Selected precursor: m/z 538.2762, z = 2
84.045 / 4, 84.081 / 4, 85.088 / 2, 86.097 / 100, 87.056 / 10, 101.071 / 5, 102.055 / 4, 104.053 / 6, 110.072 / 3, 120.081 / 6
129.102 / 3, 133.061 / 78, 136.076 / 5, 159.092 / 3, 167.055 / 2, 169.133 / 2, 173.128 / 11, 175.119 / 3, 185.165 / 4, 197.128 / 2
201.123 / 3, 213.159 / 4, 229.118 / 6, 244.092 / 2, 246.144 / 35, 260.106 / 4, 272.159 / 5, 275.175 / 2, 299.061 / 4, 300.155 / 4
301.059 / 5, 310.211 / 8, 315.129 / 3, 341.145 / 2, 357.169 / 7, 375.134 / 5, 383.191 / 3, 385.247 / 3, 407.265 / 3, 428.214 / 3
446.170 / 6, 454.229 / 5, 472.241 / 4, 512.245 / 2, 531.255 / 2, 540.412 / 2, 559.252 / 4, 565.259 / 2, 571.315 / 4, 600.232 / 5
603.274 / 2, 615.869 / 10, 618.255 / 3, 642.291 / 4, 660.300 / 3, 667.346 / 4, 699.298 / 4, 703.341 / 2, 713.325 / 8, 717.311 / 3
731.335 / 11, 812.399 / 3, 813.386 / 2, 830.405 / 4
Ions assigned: {"imm. Q-17": 84.05, "imm. L/I": 86.10, "imm. N": 87.06, "imm. Q": 101.07, "imm. M": 104.05, "y1": 133.06, "int(VI-28)": 185.17, "int(VI)": 213.16, "y2-17": 229.12, "int(QD)": 244.09, "y2": 246.14, "b2": 260.11, "int(TAV)": 272.16, "int(DAI)": 300.16, "int(QDA)": 315.13, "b3": 375.13, "int(QDAI)": 428.21, "b4": 446.17, "a5": 531.26, "b5": 559.25, "b6-18": 642.29, "b6": 660.30, "a7": 703.34, "b7-18": 713.33, "b7": 731.34, "b8-18": 812.40, "b8-17": 813.39, "b8": 830.41}
Peptide: MQDAITAVIN
Match probability: 0.99
Calculated monoisotopic mass: 1074.5379 Da
Backbone bonds with an ion: 8 of 9
From protein: Allophycocyanin beta chain (apcB, Q01952)
Location: 1-10
Neutral mass: 1074.538 Da
Cleavage: one end was not made by the enzyme

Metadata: The origin of the sample is Synechocystis sp. PCC 6803 substr. GT-S. The sample: treatment: BS3 chemical cross-linking. Digested with trypsin. The mass spectrometer was Q Exactive HF.